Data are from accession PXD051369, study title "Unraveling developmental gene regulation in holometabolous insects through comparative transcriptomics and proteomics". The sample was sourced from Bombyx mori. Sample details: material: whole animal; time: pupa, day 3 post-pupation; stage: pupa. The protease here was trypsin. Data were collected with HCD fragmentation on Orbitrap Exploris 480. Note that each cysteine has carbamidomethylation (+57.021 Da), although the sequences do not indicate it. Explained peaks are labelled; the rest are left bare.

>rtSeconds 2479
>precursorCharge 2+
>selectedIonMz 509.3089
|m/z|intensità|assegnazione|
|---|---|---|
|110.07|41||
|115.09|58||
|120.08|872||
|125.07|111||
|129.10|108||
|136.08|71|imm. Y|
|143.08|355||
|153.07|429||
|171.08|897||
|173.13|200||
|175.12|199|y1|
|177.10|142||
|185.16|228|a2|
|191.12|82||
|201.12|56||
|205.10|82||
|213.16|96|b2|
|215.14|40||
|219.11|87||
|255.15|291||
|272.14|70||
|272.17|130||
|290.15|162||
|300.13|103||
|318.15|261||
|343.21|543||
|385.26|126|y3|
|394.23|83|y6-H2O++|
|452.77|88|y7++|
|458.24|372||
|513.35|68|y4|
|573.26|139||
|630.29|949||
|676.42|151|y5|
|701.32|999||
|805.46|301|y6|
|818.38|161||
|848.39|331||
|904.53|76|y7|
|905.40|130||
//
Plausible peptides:
- IVEYKPIR	95%
PTMs: none
Chemical formula: C48H80N12O12
Theoretical neutral mass: 1016.6019 Da
Mass error: +1.4 ppm
Explained intensity: 15%
Bonds covered: 6 of 7
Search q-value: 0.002
Neutral mass: 1016.603 Da